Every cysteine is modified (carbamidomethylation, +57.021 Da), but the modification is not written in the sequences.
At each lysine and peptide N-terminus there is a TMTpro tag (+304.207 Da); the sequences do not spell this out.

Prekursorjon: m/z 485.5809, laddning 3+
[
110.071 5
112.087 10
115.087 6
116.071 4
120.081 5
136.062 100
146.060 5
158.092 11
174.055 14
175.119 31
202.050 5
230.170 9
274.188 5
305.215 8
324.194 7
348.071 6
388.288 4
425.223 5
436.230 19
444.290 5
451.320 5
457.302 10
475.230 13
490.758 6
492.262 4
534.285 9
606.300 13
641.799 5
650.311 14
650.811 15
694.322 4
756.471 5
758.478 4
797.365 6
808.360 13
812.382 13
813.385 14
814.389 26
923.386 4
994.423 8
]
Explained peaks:
  175.12 y1
  274.19 y2
  492.26 y3
  606.30 y4
  808.36 y6
  923.39 y7
  994.42 y8
  324.19 b3++
  425.22 b5++
  158.09 y1-NH3
  475.23 y3-NH3
  112.09 imm. R-NH3
  305.22 tag ion
Putative IDs: {"RADSDNW(+31.99)VR": "90%"}
Modifications: dioxidation on W7 | Chemical formula: C54[13C]7H96N18[15N]2O21 | Calculated monoisotopic mass: 1453.7234 Da | Precursor error: -1.8 ppm | Bonds covered: 7 of 8 | Species: Homo sapiens | Precursor neutral mass: 1453.721 Da | Order not fixed by the main ion series: S4-D5

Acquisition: Species sampled: Homo sapiens. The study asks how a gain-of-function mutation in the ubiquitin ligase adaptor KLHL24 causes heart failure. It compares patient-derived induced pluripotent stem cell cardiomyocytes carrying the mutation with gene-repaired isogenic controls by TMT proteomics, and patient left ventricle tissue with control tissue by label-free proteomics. Cleavage enzyme: trypsin. Fragmentation: HCD; instrument: Orbitrap Exploris 480.